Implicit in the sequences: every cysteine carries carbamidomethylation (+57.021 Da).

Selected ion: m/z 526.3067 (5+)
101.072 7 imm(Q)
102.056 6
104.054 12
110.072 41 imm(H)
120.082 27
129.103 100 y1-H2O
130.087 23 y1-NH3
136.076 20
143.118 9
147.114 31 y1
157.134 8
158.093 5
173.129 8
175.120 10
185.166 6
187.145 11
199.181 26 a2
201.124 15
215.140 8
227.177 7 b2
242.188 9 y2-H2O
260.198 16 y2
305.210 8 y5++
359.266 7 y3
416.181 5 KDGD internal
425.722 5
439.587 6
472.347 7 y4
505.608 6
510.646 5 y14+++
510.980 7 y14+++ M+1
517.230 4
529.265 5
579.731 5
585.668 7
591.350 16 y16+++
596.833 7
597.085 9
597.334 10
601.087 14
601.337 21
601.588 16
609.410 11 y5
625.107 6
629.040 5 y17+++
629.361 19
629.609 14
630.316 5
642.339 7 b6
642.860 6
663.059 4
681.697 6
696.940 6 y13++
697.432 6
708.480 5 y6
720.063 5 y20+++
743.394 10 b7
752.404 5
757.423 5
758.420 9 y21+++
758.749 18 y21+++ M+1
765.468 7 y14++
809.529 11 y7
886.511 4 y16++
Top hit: ILKDGDTLNQHGIKDGLTVHLVIK
Assignment confidence: confident
Mods: none; Precursor error: +6.3 ppm; Bonds covered: 15 of 23; Species: Homo sapiens; Precursor neutral mass: 2626.497 Da

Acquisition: The material is from Homo sapiens. Sample conditions: material: cell line; strain: TYKNU. enzyme=trypsin. MS2 fragmentation method: HCD.